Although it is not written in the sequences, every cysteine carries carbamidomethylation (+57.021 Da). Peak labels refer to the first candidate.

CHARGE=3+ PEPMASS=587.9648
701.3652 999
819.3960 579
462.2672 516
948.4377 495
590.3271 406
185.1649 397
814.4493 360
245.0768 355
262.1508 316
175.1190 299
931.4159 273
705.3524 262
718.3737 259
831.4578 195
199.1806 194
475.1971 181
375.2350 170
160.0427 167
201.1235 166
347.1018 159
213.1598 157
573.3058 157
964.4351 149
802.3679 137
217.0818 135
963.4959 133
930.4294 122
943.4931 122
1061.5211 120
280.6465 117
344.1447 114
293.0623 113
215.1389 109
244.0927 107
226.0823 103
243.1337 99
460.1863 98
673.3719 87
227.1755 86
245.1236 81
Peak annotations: y1 = 175.1190 | y2 = 262.1508 | y3 = 375.2350 | y4 = 462.2672 | y5 = 590.3271 | y6 = 705.3524 | y7 = 819.3960 | y8 = 948.4377 | y9 = 1061.5211 | b4 = 475.1971 | b6 = 701.3652 | b7 = 814.4493 | b8 = 943.4931 | y2-NH3 = 245.1236 | y7-NH3 = 802.3679 | y8-H2O = 930.4294 | y8-NH3 = 931.4159 | a6 = 673.3719 | IL-CO internal = 199.1806 | SI internal = 201.1235 | IE-CO internal = 215.1389 | EN-H2O internal = 226.0823 | IL internal = 227.1755 | IE internal = 243.1337 | EN internal = 244.0927 | N[Deamidated]CA internal = 347.1018 | N[Deamidated]CAI internal = 460.1863
Suggested sequence: KN[Deamidated]CAILIENDQSISR
Confidence: 98%
Not ruled out: none
Elemental formula: C72H124N22O27S | Theoretical neutral mass: 1760.8727 Da | Intensity explained: 73% | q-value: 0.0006 | Species: Homo sapiens | Observed mass: 1760.873 Da

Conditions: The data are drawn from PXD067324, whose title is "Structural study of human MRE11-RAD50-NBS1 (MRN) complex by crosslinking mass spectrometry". The material is from Homo sapiens. The sample: material: purified recombinant MRN complex with ATM and DNA; strain: Expi293F (expression host); treatment: BS3 crosslinking with 80 bp dsDNA, ATP and ATM; extract: in-gel trypsin digest. Proteolytic enzyme: trypsin. Acquisition instrument: Orbitrap Exploris 480. Peaks come from MaxQuant's processed lists, in which most multiply charged fragments are given as 1+.